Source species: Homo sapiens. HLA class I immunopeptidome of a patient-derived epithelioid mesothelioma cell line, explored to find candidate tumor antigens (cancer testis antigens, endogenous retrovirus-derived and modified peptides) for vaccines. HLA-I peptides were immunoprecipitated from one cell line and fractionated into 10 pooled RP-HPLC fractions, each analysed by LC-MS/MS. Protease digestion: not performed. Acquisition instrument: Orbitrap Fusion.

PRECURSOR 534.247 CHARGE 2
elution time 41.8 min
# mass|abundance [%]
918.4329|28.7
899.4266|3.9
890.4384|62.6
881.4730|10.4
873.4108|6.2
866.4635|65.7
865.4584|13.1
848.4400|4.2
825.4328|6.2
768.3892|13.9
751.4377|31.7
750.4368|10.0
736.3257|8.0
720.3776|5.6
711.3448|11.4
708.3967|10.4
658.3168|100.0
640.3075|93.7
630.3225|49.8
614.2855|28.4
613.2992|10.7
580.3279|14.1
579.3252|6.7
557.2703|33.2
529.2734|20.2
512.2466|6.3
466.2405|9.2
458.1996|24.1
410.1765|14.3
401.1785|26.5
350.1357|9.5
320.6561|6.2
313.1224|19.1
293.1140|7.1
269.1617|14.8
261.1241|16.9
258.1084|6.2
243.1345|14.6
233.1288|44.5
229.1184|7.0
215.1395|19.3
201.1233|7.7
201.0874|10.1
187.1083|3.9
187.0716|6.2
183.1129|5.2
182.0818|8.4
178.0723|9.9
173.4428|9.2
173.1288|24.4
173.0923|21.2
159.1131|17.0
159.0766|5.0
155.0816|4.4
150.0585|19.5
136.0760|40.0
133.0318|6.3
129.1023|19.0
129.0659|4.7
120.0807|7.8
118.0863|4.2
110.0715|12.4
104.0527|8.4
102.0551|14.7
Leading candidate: REDGVTPYM
Certainty: 99%
Mods: none
Share of listed intensity explained: 48%
Backbone bonds with an ion: 6 of 8
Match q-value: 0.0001
Source protein: Translationally-controlled tumor protein (TPT1, P13693)
Species: Homo sapiens
Order not shown by the fragments: R1-D3
Assigned peaks: 102.0551 immonium E, 104.0527 immonium M, 136.0760 immonium Y, 150.0585 y1, 313.1224 y2, 320.6561 b6-H2O(2+), 401.1785 b3, 410.1765 y3, 458.1996 b4, 529.2734 a5, 557.2703 b5, 630.3225 a6, 640.3075 b6-H2O, 658.3168 b6, 890.4384 a8, 918.4329 b8